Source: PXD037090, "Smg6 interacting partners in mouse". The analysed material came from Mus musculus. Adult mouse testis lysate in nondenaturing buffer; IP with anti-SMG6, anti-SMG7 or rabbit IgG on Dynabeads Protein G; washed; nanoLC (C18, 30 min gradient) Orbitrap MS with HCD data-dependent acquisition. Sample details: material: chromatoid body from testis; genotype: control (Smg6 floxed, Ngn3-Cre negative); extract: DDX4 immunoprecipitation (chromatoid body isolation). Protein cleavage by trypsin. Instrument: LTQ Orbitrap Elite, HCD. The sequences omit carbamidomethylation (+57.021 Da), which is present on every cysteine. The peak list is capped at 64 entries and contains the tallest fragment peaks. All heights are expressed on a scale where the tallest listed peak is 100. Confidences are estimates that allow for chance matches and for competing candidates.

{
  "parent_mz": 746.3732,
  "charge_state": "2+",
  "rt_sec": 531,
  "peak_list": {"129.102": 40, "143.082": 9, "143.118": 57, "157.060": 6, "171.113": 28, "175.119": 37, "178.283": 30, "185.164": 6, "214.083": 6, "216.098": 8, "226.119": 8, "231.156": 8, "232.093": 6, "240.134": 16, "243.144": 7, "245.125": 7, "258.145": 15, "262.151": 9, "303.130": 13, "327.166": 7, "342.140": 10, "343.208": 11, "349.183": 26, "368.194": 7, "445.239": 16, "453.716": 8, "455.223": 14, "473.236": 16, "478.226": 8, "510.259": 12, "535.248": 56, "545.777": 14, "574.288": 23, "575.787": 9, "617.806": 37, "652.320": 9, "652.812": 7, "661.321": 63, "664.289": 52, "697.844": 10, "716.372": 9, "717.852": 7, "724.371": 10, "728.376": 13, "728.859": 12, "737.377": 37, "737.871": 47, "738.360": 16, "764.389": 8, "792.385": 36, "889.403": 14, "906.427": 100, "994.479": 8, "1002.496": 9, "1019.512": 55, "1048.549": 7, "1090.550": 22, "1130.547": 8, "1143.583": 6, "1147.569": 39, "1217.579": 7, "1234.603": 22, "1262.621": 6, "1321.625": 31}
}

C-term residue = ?
Arginine, symbol R.

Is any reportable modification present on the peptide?
No reportable modification.

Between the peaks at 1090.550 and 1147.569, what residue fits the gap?
Observed difference: 57.019. Matching residue: glycine (G). Residue mass: 57.021.

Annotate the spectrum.
143.12 a2, 171.11 b2, 175.12 y1, 214.08 int(SSG-18), 216.10 int(SGA), 232.09 int(SSG), 240.13 b3-18, 243.14 int(NK), 245.13 y2-17, 258.15 b3, 262.15 y2, 303.13 int(SSGA), 327.17 b4-18, 349.18 y3, 445.24 a6, 453.72 y8^2, 455.22 b6-18, 473.24 b6, 478.23 y4, 510.26 y9^2, 535.25 y5, 545.78 y10^2, 574.29 y11^2, 617.81 y12^2, 652.32 y13-18^2, 652.81 y13-17^2, 661.32 y13^2, 664.29 y6, 792.39 y7, 889.40 y8-17, 906.43 y8, 1019.51 y9, 1090.55 y10, 1130.55 y11-17, 1147.57 y11, 1217.58 y12-17, 1234.60 y12, 1321.63 y13

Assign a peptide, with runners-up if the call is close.
GLSSGAINKEGESSR (confident, 99%)

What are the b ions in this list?
b2, b3 and b6.